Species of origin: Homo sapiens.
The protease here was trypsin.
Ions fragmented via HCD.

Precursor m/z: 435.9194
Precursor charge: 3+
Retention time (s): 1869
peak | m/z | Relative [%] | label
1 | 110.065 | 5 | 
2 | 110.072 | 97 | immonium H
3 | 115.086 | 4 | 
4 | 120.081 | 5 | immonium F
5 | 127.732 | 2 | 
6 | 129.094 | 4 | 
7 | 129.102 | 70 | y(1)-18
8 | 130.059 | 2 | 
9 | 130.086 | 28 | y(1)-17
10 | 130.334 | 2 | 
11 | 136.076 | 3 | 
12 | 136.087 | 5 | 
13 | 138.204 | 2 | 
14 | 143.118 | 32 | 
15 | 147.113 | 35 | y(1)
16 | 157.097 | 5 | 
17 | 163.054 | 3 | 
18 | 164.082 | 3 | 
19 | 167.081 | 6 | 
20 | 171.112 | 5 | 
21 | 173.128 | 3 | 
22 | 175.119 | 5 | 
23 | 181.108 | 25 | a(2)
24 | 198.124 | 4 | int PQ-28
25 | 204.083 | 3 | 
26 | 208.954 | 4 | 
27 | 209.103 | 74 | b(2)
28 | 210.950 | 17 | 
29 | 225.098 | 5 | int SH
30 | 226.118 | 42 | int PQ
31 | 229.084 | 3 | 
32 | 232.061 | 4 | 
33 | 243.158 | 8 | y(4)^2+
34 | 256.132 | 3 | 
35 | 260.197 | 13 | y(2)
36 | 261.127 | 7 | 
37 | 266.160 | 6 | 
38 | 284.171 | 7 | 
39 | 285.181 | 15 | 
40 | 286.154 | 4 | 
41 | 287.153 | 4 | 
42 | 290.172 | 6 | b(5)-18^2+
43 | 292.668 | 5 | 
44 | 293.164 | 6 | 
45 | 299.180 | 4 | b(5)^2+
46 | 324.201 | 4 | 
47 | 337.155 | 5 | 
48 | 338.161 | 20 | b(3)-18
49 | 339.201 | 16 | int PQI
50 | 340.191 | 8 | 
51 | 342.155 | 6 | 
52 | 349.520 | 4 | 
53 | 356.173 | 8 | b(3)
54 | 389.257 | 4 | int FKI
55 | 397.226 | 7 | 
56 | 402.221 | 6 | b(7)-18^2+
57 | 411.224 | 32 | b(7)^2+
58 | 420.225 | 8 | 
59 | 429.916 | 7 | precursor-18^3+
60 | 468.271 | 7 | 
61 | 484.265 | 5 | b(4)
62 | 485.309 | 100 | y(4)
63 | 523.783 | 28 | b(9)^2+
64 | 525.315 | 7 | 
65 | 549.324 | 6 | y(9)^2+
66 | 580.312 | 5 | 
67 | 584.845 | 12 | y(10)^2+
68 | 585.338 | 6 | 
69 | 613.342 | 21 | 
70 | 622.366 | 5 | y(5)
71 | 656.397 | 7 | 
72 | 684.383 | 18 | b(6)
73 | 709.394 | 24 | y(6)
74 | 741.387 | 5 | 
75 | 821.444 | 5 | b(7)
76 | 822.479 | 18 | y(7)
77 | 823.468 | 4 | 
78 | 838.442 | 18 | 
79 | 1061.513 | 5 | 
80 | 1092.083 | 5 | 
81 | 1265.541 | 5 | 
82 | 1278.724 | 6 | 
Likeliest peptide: HAFKISHPQIK
Confidence: firm, 99%
Runners-up: none
Elemental formula: C61H96N18O14
Calculated mass: 1304.7353 Da
Error: +0.8 ppm
Explained intensity: 70%
Cleavages seen: 9 of 10
Observed mass: 1304.736 Da
Order not shown by the fragments: P8-Q9